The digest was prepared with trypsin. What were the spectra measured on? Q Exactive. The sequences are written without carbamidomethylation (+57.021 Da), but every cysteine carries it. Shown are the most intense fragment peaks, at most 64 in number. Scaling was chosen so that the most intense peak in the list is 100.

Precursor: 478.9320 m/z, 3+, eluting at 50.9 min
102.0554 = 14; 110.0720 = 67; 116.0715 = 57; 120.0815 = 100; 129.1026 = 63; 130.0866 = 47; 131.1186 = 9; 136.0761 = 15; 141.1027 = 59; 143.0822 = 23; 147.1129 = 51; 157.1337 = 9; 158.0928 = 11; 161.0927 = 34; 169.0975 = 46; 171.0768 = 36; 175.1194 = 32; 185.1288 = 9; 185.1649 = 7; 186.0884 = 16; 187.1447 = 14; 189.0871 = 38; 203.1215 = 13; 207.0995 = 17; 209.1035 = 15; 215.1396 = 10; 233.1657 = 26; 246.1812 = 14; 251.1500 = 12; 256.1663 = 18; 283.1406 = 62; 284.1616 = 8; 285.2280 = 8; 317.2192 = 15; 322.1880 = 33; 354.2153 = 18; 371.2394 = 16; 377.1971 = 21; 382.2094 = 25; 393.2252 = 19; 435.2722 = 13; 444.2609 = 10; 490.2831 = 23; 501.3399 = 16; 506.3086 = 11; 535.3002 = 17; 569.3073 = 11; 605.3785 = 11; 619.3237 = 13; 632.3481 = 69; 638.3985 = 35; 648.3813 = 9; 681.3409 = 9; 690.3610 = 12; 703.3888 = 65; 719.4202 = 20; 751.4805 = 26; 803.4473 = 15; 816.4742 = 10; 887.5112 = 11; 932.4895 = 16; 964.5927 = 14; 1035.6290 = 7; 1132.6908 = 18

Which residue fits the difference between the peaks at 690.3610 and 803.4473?
Peak-to-peak difference 113.0863; matches leucine or isoleucine (L/I), residue mass 113.0841.

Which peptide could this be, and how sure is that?
FINKEIAELAMR - near certain

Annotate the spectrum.
- 175.1194: y1
- 377.1971: y3
- 490.2831: y4
- 619.3237: y5
- 690.3610: y6
- 803.4473: y7
- 932.4895: y8
- 632.3481: b5
- 158.0928: y1-NH3
- 393.2252: y7-H2O++
- 233.1657: a2
- 102.0554: immonium E
- 120.0815: immonium F
Likely co-fragmented peptide: STIPANVLHAIAVK, charge 3, m/z 478.62; its peaks: y1 147.1129, b2 189.0871, y2 246.1812, y3 317.2192, y5 501.3399, y6 638.3985, y7 751.4805, y9 964.5927, y10 1035.6290, y11 1132.6908